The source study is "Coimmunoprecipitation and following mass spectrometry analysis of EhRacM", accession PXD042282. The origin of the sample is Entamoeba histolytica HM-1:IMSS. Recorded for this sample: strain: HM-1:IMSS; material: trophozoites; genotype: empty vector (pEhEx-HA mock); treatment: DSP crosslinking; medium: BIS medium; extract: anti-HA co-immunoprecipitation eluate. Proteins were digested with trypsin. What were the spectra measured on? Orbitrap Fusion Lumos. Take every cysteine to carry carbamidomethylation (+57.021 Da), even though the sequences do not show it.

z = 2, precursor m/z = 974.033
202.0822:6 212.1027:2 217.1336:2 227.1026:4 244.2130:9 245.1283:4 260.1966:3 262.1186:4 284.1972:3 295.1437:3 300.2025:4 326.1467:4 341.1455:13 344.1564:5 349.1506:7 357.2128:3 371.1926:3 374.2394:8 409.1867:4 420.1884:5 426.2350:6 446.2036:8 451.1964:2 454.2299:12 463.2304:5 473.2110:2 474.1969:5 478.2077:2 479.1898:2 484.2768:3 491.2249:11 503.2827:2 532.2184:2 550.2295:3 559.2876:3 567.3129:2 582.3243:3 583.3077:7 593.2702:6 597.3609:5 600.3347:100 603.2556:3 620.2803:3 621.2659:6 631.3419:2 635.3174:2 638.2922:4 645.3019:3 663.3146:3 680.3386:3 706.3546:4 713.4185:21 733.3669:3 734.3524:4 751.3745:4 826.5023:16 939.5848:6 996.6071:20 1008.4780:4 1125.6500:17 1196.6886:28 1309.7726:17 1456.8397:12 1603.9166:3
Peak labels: 260.1966 [y2 +IK], 374.2394 [y3 +N], 503.2827 [y4 +E], 600.3347 [y5 +P], 713.4185 [y6 +L], 826.5023 [y7 +L], 939.5848 [y8 +I], 996.6071 [y9 +G], 1125.6500 [y10 +E], 1196.6886 [y11 +A], 1309.7726 [y12 +L], 1456.8397 [y13 +F], 1603.9166 [y14 +F], 344.1564 [b4], 491.2249 [b5 +F], 638.2922 [b6 +F], 751.3745 [b7 +L], 1008.4780 [b10 +AEG], 357.2128 [y3-NH3], 582.3243 [y5-H2O], 583.3077 [y5-NH3], 212.1027 [b3-H2O], 326.1467 [b4-H2O], 473.2110 [b5-H2O], 474.1969 [b5-NH3], 620.2803 [b6-H2O], 621.2659 [b6-NH3], 733.3669 [b7-H2O], 734.3524 [b7-NH3], 463.2304 [a5], 202.0822 [int(SN)], 227.1026 [int(PE)], 262.1186 [int(NF)], 284.1972 [int(GIL)], 295.1437 [int(FF)], 341.1455 [int(PEN)], 349.1506 [int(SNF)], 371.1926 [int(LAEG)], 409.1867 [int(NFF)], 420.1884 [int(ASNF)], 454.2299 [int(LPEN)]
Best candidate: AASNFFLAEGILLPENIK
Probability correct: 0.99
Formula: C91H143N21O26
Monoisotopic mass: 1946.0513 Da
Explained intensity: 82%
Cleavages seen: 13 of 17
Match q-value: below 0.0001
Protein: Translation initiation factor, putative (EHI_179390, C4M9X9)
Protein's organism: Entamoeba histolytica